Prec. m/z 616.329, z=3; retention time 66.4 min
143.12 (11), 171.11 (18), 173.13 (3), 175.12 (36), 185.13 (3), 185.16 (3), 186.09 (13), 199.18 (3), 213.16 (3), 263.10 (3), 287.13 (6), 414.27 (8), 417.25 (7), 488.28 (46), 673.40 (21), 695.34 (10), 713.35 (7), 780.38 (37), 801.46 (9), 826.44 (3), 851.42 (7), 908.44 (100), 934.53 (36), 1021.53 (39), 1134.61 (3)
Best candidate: GQTGQQLLIGAYQ[Deamidated]ALER
Conf.: firm, 98%
Modifications: deamidation on Q13
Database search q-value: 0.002
Observed mass: 1845.965 Da
Ions assigned:
mz,ion
143.12,internal IG-CO
171.11,internal IG
175.12,y1+
185.13,internal AL
186.09,b2+
287.13,b3+
417.25,y3+
488.28,y4+
695.34,b7-H2O+
713.35,b7+
780.38,y6+
826.44,b8+
851.42,y7+
908.44,y8+
1021.53,y9+
1134.61,y10+

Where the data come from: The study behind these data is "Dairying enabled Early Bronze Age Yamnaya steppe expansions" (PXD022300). Sample conditions: organism: Homo sapiens; material: dental calculus (ancient). The protease used was trypsin. Recorded on Q Exactive HF.